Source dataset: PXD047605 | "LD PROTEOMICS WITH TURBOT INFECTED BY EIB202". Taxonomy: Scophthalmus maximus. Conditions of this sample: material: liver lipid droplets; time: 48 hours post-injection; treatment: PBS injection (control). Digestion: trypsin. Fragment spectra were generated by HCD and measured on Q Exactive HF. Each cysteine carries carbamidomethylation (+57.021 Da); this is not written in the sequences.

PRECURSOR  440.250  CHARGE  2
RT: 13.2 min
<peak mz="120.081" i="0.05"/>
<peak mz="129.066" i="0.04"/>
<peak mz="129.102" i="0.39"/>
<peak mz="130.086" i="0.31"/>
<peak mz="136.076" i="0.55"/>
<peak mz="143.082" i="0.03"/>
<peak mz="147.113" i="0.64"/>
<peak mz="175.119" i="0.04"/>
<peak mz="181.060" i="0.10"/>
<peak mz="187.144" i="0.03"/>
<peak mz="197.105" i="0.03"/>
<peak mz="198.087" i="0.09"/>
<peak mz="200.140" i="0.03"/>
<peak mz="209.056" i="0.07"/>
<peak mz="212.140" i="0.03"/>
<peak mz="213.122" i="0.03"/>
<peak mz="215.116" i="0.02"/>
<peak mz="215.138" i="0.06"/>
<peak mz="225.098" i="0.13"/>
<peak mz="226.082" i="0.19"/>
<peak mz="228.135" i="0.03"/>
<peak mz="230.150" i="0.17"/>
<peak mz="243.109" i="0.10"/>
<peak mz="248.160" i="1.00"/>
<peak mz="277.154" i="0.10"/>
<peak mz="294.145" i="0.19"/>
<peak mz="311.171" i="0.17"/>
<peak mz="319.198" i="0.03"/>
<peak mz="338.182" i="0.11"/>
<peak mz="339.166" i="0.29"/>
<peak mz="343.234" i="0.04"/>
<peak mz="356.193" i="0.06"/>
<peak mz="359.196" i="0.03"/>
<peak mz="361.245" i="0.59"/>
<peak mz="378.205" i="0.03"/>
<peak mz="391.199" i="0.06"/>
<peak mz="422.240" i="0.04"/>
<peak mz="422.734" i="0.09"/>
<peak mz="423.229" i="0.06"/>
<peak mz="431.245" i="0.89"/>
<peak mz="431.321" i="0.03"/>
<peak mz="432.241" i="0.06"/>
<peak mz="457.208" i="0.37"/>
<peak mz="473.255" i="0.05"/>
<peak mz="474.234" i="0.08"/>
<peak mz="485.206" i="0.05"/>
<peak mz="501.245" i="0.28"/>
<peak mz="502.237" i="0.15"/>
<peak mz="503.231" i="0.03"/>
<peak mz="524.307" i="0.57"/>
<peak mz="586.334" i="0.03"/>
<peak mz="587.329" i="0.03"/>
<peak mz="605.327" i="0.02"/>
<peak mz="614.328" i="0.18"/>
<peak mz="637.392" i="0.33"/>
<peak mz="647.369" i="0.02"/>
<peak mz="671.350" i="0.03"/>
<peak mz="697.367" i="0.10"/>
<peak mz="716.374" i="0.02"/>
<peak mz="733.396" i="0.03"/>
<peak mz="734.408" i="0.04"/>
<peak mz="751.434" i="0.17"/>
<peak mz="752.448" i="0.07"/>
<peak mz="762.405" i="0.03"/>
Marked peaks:
ion	m/z
y1	147.113
y2	248.160
y3	361.245
y4	524.307
y5	637.392
y5^2	319.198
y6	751.434
b2	243.109
b3	356.193
y1-H2O	129.102
y1-NH3	130.086
y2-H2O	230.150
y3-H2O	343.234
y6-NH3	734.408
b2-H2O	225.098
b2-NH3	226.082
b3-H2O	338.182
b3-NH3	339.166
b4-H2O	501.245
b5-H2O	614.328
a2	215.116
p-H2O^2	431.245
int. IT-CO	187.144
int. NL-CO	200.140
int. IT	215.138
int. NL	228.135
int. LY	277.154
int. YIT	378.205
int. NLY	391.199
imm(Y)	136.076
Peptide: QNLYITK
P(correct): 99%
Modified residues: none
Calculated mass: 878.4862 Da
Taxon: Scophthalmus maximus
Stretches of unproven order: none